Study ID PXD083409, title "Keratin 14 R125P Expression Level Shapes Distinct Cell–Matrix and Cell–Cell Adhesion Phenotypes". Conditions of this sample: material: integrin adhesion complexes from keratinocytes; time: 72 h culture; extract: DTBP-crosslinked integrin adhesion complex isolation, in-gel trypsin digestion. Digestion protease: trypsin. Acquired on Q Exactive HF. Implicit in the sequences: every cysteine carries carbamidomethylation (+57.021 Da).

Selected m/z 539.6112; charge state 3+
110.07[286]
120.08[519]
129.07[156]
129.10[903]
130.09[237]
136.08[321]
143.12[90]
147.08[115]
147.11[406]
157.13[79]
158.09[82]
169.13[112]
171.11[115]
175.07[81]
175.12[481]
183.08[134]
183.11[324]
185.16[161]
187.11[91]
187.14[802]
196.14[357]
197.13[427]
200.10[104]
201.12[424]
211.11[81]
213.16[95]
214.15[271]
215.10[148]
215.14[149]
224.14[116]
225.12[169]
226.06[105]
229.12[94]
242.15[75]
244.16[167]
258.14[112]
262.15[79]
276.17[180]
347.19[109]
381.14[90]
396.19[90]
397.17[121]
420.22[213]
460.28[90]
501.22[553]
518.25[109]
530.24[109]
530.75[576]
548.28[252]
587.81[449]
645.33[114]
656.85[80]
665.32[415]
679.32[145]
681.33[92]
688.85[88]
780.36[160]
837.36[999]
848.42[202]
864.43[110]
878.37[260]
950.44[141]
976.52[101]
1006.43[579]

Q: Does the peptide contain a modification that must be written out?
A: Modified: yes (deamidation on N9).

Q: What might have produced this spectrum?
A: EVVDPTKCN[Deamidated]LLAEK
Certainty: high
Also possible: none in contention

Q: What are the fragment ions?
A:
* 147.11 = y1 +K
* 347.19 = y3 +AE
* 460.28 = y4 +L
* 848.42 = y7 +CN[Deamidated]L
* 976.52 = y8 +K
* 587.81 = y10^2+ +PT
* 645.33 = y11^2+ +D
* 229.12 = b2 +EV
* 129.10 = y1-18
* 130.09 = y1-17
* 258.14 = y2-18
* 211.11 = b2-18
* 201.12 = a2

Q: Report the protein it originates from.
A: Alpha-2-HS-glycoprotein (AHSG, P12763, Bos taurus), residues 212 to 225.

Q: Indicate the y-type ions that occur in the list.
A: y1, y3, y4, y7, y8, y10 and y11.